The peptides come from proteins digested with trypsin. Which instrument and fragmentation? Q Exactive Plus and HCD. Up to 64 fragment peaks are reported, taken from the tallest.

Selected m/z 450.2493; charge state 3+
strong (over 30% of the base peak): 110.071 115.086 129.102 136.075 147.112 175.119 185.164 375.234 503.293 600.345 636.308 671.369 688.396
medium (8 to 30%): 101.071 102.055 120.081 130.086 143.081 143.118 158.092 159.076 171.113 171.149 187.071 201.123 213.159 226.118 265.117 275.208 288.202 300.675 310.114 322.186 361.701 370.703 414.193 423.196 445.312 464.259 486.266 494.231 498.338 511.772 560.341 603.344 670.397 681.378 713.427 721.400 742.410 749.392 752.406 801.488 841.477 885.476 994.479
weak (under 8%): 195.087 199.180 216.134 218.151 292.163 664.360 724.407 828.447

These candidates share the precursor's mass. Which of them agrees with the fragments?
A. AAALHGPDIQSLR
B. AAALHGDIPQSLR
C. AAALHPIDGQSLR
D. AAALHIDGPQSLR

B
How many b and y ions does each candidate match? 9 for A, 14 for B, 8 for C and 11 for D.

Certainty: 0.99
Labelled peaks:
mz,ion
101.071,Q immonium
110.071,H immonium
115.086,a2
143.081,b2
158.092,y1-NH3
175.119,y1
288.202,y2
292.163,y5-NH3++
300.675,y5++
310.114,int HGD
322.186,int ALH
375.234,y3
423.196,int LHGD
464.259,b5
486.266,y4-NH3
503.293,y4
511.772,y9++
600.345,y5
636.308,b7
713.427,y6
721.400,a8
749.392,b8
828.447,y7
885.476,y8